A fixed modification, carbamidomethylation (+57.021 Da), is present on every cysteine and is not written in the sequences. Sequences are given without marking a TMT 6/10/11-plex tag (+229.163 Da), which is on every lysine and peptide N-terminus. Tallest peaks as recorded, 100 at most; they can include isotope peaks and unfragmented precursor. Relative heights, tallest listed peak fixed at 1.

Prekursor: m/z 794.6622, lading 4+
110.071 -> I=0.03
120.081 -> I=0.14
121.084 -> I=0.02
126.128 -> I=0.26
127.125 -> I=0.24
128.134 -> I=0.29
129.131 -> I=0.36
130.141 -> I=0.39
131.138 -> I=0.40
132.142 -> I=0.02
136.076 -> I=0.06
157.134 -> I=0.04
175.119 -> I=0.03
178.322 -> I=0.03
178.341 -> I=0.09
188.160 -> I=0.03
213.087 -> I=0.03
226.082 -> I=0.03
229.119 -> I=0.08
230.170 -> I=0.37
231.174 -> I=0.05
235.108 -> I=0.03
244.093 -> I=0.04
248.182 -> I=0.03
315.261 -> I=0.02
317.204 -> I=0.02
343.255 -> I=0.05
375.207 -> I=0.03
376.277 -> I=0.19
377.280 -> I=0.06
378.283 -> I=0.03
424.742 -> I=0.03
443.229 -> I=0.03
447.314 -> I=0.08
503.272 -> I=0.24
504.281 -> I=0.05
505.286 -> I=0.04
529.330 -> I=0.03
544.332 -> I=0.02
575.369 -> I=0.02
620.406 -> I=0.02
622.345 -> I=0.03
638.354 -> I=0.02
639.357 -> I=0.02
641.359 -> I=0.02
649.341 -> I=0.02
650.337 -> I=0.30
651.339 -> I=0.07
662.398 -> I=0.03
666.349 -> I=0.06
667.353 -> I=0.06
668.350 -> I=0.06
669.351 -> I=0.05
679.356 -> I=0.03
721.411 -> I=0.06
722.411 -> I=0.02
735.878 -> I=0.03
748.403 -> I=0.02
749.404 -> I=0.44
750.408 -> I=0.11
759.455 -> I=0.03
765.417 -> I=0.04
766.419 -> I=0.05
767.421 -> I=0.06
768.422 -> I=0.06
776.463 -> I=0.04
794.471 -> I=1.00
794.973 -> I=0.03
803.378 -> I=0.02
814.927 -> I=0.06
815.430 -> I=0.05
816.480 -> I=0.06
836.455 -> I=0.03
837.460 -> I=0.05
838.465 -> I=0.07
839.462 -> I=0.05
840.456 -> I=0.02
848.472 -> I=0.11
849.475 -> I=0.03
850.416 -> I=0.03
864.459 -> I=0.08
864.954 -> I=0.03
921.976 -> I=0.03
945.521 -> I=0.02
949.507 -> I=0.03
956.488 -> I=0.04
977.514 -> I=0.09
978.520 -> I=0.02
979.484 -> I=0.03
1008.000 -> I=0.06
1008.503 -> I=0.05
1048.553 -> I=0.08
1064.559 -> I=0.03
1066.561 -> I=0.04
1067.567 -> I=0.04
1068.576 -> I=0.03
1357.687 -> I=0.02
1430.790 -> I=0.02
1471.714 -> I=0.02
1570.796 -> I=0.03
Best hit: SADFVVEAIGDDVGTLGFSVEGPSQAK, carrying a sodium ion in place of a proton (+21.982 Da) at an undetermined site [90%]
Species: Homo sapiens | Observed mass: 3174.620 Da
Ion assignments: 376.277 (y_1), 447.314 (y_2), 575.369 (y_3), 662.398 (y_4), 759.455 (y_5), 816.480 (y_6), 1066.561 (y_8), 1357.687 (y_11), 679.356 (y_11^2), 814.927 (y_14^2), 864.459 (y_15^2), 921.976 (y_16^2), 979.484 (y_17^2), 1008.000 (y_18^2), 1064.559 (y_19^2), 317.204 (b_1), 503.272 (b_3), 650.337 (b_4), 749.404 (b_5), 848.472 (b_6), 977.514 (b_7), 1048.553 (b_8), 949.507 (y_7-H2O), 622.345 (a_4), 721.411 (a_5), 229.119 (int(VE)), 235.108 (int(FS)), 120.081 (F immonium), 230.170 (whole tag), 126.128 (tag reporter), 127.125 (tag reporter), 128.134 (tag reporter), 129.131 (tag reporter), 130.141 (tag reporter), 131.138 (tag reporter), 121.084 (F immonium+i), 132.142 (tag reporter+i), 231.174 (whole tag+i), 377.280 (y_1+i), 378.283 (y_1+2i), 651.339 (b_4+i), 722.411 (a_5+i), 750.408 (b_5+i), 815.430 (y_14^2+i), 849.475 (b_6+i), 864.954 (y_15^2+i), 978.520 (b_7+i), 1008.503 (y_18^2+i), 1067.567 (y_8+i), 1068.576 (y_8+2i)

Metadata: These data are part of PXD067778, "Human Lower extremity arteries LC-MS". Source species: Homo sapiens. Experimental condition: material: lower extremity artery. The digest was prepared with trypsin. The spectra come from TripleTOF 5600, and fragmentation was by HCD.